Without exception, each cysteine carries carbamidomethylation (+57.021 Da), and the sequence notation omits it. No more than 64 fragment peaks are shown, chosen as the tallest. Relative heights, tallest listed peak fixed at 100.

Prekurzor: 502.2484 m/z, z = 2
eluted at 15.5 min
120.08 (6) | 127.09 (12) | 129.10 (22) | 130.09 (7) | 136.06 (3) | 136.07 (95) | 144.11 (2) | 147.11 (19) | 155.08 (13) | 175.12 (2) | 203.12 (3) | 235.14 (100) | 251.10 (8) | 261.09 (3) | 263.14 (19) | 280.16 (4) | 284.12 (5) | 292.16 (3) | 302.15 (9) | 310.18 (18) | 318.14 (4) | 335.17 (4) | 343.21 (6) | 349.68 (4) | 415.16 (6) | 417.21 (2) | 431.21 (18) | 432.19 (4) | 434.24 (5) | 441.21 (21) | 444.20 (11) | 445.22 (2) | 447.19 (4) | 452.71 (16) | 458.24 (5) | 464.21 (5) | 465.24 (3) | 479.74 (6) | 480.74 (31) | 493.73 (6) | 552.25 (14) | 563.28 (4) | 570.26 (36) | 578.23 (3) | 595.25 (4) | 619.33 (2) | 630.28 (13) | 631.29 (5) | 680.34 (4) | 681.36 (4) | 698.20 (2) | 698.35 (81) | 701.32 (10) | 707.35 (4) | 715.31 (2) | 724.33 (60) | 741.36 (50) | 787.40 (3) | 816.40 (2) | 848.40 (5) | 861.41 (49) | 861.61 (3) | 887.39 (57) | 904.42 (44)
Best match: VYK[+43.0058]EMYK
Match confidence: 0.90
Mods: carbamylation on K3 | Formula: C46H70N10O13S | Monoisotopic mass: 1002.4845 Da | Error: -2.2 ppm | Matched intensity: 64% | Bond coverage: 6 of 6 | Observed mass: 1002.482 Da
Peak assignments: 235.14: a2, 136.07: imm Y, 724.33: y5-NH3, 887.39: y6-NH3, 741.36: y5, 904.42: y6, 570.26: y4, 129.10: y1-H2O, 441.21: y3, 147.11: y1, 263.14: b2, 310.18: y2, 452.71: y6++, 552.25: y4-H2O, 444.20: y6-NH3++, 130.09: y1-NH3, 493.73: precursor-NH3++, 434.24: b3, 464.21: internal YK[+43.0058]E, 595.25: internal YK[+43.0058]EM, 563.28: b4, 432.19: internal K[+43.0058]EM, 335.17: internal YK[+43.0058], 292.16: y2-H2O, 261.09: internal EM, 417.21: b3-NH3

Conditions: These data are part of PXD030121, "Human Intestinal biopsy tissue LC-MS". This sample is of Homo sapiens origin. Sample conditions: material: colon biopsy tissue; clinical group: severe ulcerative colitis; treatment: none (no infliximab history). Proteolysis was carried out with trypsin. MS/MS on Orbitrap Exploris 480, fragmentation by HCD.